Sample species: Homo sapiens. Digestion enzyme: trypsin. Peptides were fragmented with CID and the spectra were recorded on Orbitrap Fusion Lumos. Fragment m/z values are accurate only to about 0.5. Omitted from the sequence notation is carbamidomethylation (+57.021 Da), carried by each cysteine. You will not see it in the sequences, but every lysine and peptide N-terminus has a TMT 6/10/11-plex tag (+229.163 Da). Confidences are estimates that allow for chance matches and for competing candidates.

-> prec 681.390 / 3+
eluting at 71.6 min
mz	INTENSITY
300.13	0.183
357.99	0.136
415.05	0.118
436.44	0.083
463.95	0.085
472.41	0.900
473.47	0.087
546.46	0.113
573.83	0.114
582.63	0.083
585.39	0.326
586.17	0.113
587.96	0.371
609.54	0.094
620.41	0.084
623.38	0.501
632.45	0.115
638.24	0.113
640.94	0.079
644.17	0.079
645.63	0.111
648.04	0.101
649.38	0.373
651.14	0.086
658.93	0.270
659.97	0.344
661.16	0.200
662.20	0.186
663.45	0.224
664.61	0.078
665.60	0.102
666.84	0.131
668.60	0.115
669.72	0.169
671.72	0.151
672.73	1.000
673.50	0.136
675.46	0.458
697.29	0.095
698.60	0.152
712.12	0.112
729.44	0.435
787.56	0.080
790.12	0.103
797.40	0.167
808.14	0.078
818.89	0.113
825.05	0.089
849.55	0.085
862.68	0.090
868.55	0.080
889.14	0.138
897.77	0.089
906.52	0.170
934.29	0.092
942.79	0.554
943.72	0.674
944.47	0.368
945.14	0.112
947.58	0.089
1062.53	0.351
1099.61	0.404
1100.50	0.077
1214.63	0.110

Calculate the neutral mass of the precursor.
The calculation (m/z − 1.00728) × 3 returns 2041.148 Da.

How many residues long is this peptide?
It contains 14 residues.

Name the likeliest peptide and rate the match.
1. KQIDACAVIPQGQR	99%

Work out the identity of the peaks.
{"b(3)^2": 415.05, "b(4)^2": 472.41, "y(5)": 585.39, "b(6)^2": 587.96, "b(7)^2": 623.38, "b(8)^2": 672.73, "p-18^3": 675.46, "y(6) or b(2)-17": 698.60, "b(9)^2": 729.44, "y(7)": 797.40, "y(8)": 868.55, "b(4)": 943.72, "y(10)": 1099.61, "y(10)+i": 1100.50, "y(11)": 1214.63}

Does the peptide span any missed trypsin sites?
1; cleavage was missed after K1.

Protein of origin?
Serine protease FAM111A (FAM111A, Q96PZ2), residues 480 to 493.

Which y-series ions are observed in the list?
y5, y7, y8, y10 and y11.